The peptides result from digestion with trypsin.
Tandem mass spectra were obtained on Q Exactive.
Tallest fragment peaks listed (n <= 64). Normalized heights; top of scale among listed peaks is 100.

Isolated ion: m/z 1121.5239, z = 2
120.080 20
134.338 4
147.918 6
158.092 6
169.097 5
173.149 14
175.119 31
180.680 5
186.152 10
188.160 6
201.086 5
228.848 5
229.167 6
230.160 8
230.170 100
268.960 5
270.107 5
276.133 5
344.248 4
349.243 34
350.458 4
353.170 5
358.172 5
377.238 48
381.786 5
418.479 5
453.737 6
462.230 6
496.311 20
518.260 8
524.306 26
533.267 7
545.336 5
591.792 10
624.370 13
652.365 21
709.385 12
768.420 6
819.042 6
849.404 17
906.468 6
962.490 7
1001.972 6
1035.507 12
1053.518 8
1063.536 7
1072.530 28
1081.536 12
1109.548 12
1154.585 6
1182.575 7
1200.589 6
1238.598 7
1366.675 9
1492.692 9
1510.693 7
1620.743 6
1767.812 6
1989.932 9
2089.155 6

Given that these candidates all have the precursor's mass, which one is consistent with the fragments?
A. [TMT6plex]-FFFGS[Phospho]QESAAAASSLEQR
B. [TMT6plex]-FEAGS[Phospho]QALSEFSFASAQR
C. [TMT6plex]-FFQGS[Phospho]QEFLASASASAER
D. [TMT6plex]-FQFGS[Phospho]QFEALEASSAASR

Option C: [TMT6plex]-FFQGS[Phospho]QEFLASASASAER.

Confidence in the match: almost certain
Fragment matches: 175.119 [y1] | 462.230 [y4] | 533.267 [y5] | 849.404 [y9] | 962.490 [y10] | 1109.548 [y11] | 1238.598 [y12] | 377.238 [b1] | 524.306 [b2] | 652.365 [b3] | 709.385 [b4] | 158.092 [y1-NH3] | 358.172 [y3-NH3] | 1492.692 [y15-H3PO4] | 1767.812 [y17-H3PO4] | 906.468 [b6-H3PO4] | 1035.507 [b7-H3PO4] | 1182.575 [b8-H3PO4] | 349.243 [a1] | 496.311 [a2] | 624.370 [a3] | 1072.530 [p-H3PO4++] | 201.086 [internal AE] | 276.133 [internal FQ] | 518.260 [internal QEFL] | 120.080 [immonium F] | 230.170 [intact tag]